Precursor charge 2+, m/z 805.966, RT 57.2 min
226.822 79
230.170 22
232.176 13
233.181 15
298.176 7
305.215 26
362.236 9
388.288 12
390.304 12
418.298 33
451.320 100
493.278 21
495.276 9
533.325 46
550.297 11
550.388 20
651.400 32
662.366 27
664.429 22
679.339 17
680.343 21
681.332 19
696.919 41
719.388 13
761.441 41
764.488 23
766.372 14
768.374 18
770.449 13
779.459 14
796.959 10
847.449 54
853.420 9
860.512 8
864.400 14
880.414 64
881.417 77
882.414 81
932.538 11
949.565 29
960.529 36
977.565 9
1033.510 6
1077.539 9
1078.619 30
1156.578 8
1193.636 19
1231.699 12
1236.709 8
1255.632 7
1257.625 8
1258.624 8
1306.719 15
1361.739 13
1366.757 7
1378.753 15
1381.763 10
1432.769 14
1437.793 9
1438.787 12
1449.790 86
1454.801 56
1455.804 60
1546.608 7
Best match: (tmtpro)-LDEGQLK(tmtpro)EA
Confidence in the match: 99%
Formula: C58[13C]14H121N13[15N]4O23 | Backbone bonds with an ion: 8 of 8 | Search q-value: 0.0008 | Observed mass: 1609.917 Da
Interpreted peaks:
- y_3, 651.400
- y_4, 764.488
- y_6, 949.565
- y_8, 1193.636
- b_1, 418.298
- b_2, 533.325
- b_3, 662.366
- b_4, 719.388
- b_5, 847.449
- b_6, 960.529
- b_7^2, 696.919
- b_8^2, 761.441
- y_6-17, 932.538
- a_1, 390.304
- prec-18^2, 796.959
- cleaved tag, 305.215

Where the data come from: Sampled organism(s): Bdellovibrio bacteriovorus HD100. The proteins underwent trypsin digestion. Instrument used: Orbitrap Fusion Lumos.